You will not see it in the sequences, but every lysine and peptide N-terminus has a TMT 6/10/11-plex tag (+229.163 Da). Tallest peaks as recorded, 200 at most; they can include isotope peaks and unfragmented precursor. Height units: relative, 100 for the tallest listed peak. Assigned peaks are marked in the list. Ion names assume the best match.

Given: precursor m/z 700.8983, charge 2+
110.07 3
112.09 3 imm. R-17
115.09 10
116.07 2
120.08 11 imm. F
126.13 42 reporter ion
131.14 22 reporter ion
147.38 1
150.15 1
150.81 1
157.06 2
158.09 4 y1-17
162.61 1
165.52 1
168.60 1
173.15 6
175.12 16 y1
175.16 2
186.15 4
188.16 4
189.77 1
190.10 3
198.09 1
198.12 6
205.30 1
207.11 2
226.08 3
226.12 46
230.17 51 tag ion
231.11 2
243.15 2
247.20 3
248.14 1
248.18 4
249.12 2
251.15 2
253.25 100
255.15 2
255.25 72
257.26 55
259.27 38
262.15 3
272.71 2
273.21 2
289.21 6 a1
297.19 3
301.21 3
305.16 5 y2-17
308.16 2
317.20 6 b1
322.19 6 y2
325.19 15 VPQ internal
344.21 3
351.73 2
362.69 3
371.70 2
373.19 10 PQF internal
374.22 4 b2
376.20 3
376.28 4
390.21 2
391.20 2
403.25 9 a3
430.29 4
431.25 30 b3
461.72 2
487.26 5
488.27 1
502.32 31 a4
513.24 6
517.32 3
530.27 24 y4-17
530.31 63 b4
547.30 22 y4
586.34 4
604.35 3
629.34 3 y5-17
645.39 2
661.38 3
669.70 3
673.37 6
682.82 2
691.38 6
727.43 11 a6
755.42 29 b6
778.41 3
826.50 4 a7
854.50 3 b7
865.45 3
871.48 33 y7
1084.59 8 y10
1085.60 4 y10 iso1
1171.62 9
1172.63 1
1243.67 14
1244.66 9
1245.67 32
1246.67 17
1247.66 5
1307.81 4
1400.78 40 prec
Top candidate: SGGVPQVPQFR
Probability correct: 0.99
Mods: only the fixed ones
Bonds covered: 8 of 10
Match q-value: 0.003
Protein match: PPPDE domain-containing protein (KIW84_034560, A0A9D5B4J1)
Residues: 154-164
Measured neutral mass: 1399.782 Da

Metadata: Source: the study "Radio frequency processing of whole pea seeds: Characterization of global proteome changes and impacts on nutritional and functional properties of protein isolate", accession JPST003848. Source species: Lathyrus oleraceus subsp. oleraceus. The sample: material: seed protein isolate. The peptides come from proteins digested with trypsin. Acquisition instrument: Q Exactive.